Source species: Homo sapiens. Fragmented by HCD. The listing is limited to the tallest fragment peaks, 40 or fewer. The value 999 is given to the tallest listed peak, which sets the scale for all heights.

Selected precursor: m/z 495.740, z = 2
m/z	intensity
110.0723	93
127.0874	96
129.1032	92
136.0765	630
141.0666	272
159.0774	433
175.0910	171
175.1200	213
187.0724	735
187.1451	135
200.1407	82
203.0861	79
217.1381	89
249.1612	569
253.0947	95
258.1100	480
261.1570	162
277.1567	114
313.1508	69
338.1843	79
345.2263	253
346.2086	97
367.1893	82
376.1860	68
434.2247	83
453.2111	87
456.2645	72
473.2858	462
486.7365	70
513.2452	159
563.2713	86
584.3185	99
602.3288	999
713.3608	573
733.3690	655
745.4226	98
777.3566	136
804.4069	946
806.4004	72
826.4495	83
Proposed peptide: GEAMEQGLR
Assignment confidence: near certain
Other candidates: none in contention
Mods: none | Calculated mass: 989.4600 Da | Share of listed intensity explained: 58% | Protein: Uracil phosphoribosyltransferase homolog (UPRT, Q96BW1) | Location: 188-196
Fragment annotation: 602.3288 y5; 804.4069 y7; 187.0724 b2; 733.3690 y6; 258.1100 b3; 473.2858 y4; 159.0774 a2; 345.2263 y3; 175.1200 y1; 175.0910 AM-CO internal; 584.3185 y5-H2O; 367.1893 y6²⁺; 203.0861 AM internal; 486.7365 precursor-H2O²⁺